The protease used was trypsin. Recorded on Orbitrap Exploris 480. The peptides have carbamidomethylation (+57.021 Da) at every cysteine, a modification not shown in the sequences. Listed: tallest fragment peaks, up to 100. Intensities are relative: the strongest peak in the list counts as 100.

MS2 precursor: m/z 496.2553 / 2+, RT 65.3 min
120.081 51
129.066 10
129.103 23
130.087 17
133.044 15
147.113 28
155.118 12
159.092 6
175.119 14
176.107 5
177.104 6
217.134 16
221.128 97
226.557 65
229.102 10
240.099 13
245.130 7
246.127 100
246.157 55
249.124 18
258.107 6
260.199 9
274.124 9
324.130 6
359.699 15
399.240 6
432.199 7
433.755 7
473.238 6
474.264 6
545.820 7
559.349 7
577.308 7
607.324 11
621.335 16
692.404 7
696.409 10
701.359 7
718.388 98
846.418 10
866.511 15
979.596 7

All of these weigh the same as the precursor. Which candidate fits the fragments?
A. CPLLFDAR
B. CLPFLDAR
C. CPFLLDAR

CLPFLDAR, labeled B. b and y ions that find a matching peak: 3 for A, 7 for B and 3 for C.

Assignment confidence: firm, 99%
Marked peaks: 246.127 [a2]; 718.388 [y6]; 246.157 [y2]; 120.081 [immonium F]; 621.335 [y5]; 217.134 [int PF-CO]; 359.699 [y6 2+]; 133.044 [a1]; 175.119 [y1]; 274.124 [b2]; 245.130 [int PF]; 701.359 [y6-NH3]; 473.238 [int PFLD]; 474.264 [y4]
Another precursor seems to contribute: TFEQLGLHADLLK, charge 3, m/z 495.61; its peaks: 147.113 [y1]; 249.124 [b2]; 260.199 [y2]; 559.349 [y5]; 696.409 [y6]; 866.511 [y8]; 979.596 [y9]